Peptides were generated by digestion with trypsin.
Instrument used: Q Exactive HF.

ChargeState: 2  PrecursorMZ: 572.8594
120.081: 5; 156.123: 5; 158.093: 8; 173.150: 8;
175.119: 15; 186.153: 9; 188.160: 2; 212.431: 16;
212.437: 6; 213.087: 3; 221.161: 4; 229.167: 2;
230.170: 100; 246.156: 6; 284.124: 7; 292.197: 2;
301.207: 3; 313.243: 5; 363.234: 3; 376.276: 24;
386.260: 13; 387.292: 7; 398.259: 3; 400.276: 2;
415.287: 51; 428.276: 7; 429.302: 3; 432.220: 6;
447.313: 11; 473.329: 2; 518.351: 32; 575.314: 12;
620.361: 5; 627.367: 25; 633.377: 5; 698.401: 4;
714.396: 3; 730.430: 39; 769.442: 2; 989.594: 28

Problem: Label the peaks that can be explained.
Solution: 213.087 int PD; 230.170 tag ion; 284.124 int PDA; 376.276 y_1; 387.292 a_2; 398.259 b_2-NH3; 415.287 b_2; 429.302 y_2-H2O; 447.313 y_2; 518.351 y_3; 627.367 b_4; 633.377 y_4; 698.401 b_5; 730.430 y_5; 769.442 b_6

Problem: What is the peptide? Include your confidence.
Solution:
1. GK[+229.1629]PDAAK[+229.1629] - high

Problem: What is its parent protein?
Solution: High mobility group protein B1 (Hmgb1, P63158), residues 166 to 172; the same sequence is also encoded elsewhere (other genes: 2).